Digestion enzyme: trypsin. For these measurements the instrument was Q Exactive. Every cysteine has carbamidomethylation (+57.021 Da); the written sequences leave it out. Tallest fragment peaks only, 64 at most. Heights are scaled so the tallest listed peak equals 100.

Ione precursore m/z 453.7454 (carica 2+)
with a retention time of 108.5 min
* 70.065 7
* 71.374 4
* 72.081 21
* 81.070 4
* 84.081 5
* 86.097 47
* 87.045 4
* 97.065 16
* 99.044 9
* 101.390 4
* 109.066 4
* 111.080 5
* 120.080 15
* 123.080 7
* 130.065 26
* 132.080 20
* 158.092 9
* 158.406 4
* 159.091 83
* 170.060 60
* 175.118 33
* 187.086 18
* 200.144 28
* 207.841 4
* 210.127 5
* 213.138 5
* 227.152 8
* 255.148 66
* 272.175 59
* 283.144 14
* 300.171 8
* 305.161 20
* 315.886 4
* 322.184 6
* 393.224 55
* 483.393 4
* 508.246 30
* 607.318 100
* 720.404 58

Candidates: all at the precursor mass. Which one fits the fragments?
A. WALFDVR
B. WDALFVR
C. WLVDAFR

(C)
Matched b and y ion counts: 2 for A, 2 for B and 7 for C.

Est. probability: 99%
Assigned peaks:
175.12	y1 +R
322.18	y2 +F
393.22	y3 +A
508.25	y4 +D
607.32	y5 +V
720.40	y6 +L
300.17	b2 +WL
158.09	y1-NH3
305.16	y2-NH3
272.18	a2
72.08	imm(V)
86.10	imm(L/I)
120.08	imm(F)
159.09	imm(W)